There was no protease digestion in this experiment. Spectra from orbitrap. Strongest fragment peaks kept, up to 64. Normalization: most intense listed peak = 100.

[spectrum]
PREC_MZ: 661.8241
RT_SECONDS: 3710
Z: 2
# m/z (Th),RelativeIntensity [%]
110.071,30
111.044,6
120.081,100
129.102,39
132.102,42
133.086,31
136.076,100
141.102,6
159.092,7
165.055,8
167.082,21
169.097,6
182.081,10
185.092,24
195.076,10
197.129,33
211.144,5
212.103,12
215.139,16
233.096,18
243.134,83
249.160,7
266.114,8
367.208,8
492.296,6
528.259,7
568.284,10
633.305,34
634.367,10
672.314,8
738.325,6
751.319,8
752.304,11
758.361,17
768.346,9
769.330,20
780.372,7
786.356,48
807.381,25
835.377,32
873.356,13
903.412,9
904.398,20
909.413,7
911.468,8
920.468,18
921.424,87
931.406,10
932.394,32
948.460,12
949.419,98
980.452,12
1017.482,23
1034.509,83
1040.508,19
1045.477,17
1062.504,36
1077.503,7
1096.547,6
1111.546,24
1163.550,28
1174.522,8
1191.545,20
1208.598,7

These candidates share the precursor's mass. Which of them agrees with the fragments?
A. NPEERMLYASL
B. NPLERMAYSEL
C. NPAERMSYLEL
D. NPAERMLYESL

Selected: C, NPAERMSYLEL. Ion types: b and y; matched: 5 for A, 6 for B, 11 for C and 8 for D.

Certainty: 99%
Marked peaks: {"136.076": "imm(Y)", "949.419": "b8", "921.424": "a8", "1034.509": "a9", "243.134": "y2-H2O", "786.356": "b7", "132.102": "y1", "1062.504": "b9", "932.394": "b8-NH3", "1163.550": "a10", "1111.546": "y9", "769.330": "b7-NH3", "1191.545": "b10", "1040.508": "y8", "1045.477": "b9-NH3", "758.361": "a7", "212.103": "b2", "195.076": "b2-NH3", "931.406": "b8-H2O", "568.284": "b5", "768.346": "b7-H2O", "672.314": "int. PAERMS", "1174.522": "b10-NH3", "266.114": "b3-NH3", "911.468": "y7", "1208.598": "y10", "141.102": "int. PA-CO", "169.097": "int. PA"}